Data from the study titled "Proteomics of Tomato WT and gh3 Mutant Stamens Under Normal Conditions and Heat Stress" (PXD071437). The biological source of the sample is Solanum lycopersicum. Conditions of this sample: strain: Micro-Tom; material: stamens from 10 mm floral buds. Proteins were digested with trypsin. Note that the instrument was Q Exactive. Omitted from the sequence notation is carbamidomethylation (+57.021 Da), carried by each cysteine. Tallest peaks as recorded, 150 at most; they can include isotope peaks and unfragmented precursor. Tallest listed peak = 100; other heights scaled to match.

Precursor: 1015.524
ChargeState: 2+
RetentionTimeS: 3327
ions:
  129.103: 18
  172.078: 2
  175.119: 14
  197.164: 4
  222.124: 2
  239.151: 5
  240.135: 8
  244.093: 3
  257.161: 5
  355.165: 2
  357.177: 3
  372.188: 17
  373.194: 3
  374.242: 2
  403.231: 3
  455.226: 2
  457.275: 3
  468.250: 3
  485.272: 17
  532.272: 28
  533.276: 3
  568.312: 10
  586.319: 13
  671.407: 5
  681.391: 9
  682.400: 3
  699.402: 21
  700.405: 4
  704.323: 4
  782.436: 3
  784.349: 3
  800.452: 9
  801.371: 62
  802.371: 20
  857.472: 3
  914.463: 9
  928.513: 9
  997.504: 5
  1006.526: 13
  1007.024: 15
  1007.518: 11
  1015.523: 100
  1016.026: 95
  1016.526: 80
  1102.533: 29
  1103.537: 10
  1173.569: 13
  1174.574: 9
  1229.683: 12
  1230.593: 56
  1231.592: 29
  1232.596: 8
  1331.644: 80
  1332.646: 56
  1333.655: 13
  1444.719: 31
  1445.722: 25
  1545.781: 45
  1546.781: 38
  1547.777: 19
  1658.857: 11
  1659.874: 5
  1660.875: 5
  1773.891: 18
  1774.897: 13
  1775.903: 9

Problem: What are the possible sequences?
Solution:
1. KQDITITGASTLPGDEVER (confidence 99%)

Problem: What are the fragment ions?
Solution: 175.12 -> y(1) | 403.23 -> y(3) | 532.27 -> y(4) | 704.32 -> y(6) | 801.37 -> y(7) | 914.46 -> y(8) | 1102.53 -> y(10) | 1173.57 -> y(11) | 1230.59 -> y(12) | 1331.64 -> y(13) | 1444.72 -> y(14) | 1545.78 -> y(15) | 1658.86 -> y(16) | 1773.89 -> y(17) | 257.16 -> b(2) | 372.19 -> b(3) | 485.27 -> b(4) | 586.32 -> b(5) | 699.40 -> b(6) | 800.45 -> b(7) | 857.47 -> b(8) | 928.51 -> b(9) | 1229.68 -> b(12) | 784.35 -> y(7)-NH3 | 997.50 -> y(9)-H2O | 239.15 -> b(2)-H2O | 240.14 -> b(2)-NH3 | 355.17 -> b(3)-NH3 | 468.25 -> b(4)-NH3 | 568.31 -> b(5)-H2O | 681.39 -> b(6)-H2O | 782.44 -> b(7)-H2O | 457.28 -> a(4) | 671.41 -> a(6) | 1006.53 -> p-H2O++ | 1015.52 -> p++ | 244.09 -> int QD | 357.18 -> int QDI | 373.19 -> b(3) 13C | 533.28 -> y(4) 13C | 682.40 -> b(6)-H2O 13C | 700.41 -> b(6) 13C | 802.37 -> y(7) 13C | 1007.02 -> p-H2O++ 13C | 1007.52 -> p-H2O++ 13C2 | 1016.03 -> p++ 13C | 1016.53 -> p++ 13C2 | 1103.54 -> y(10) 13C | 1174.57 -> y(11) 13C | 1231.59 -> y(12) 13C | 1232.60 -> y(12) 13C2 | 1332.65 -> y(13) 13C | 1333.66 -> y(13) 13C2 | 1445.72 -> y(14) 13C | 1546.78 -> y(15) 13C | 1547.78 -> y(15) 13C2 | 1659.87 -> y(16) 13C | 1660.88 -> y(16) 13C2 | 1774.90 -> y(17) 13C | 1775.90 -> y(17) 13C2

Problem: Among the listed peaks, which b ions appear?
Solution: b2, b3, b4, b5, b6, b7, b8, b9 and b12.

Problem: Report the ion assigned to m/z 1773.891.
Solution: The ion observed at m/z 1773.891 is y(17). It represents the last 17 residues (DITITGASTLPGDEVER), charge 1+.

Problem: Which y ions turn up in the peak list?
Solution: y1, y3, y4, y6, y7, y8, y10, y11, y12, y13, y14, y15, y16 and y17.